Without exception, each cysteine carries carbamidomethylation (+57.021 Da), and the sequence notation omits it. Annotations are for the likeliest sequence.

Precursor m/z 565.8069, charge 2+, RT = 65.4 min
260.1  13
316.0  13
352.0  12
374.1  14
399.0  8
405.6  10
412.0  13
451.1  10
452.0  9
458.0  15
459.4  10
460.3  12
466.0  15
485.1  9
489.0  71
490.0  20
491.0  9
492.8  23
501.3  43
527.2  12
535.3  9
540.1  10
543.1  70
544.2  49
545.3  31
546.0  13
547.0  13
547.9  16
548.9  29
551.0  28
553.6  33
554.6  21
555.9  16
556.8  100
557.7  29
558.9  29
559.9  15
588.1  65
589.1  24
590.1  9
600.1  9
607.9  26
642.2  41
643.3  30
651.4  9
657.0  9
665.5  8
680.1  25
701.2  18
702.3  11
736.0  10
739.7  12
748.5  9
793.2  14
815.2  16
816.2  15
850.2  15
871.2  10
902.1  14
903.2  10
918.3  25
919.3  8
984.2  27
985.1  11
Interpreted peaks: y2 +LK (260.1), y5 +AAS (489.0), y6 +V (588.1), y8 +IN (815.2), b3 +DEA (316.0), b5 +IN (543.1), b6 +V (642.2), b9 +AAS (871.2), b10 +L (984.2), prec-H2O++ (556.8), y5 isotope (490.0), y6 isotope (589.1), b10 isotope (985.1)
Likeliest peptide: DEAINVAASLK
Match probability: 0.95
Modifications: none
Theoretical neutral mass: 1129.5979 Da
Share of listed intensity explained: 36%
Precursor neutral mass: 1129.599 Da

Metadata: The protein sample was treated with trypsin for digestion. Which fragmentation method? CID. Expect fragment mass errors of up to 0.5 m/z.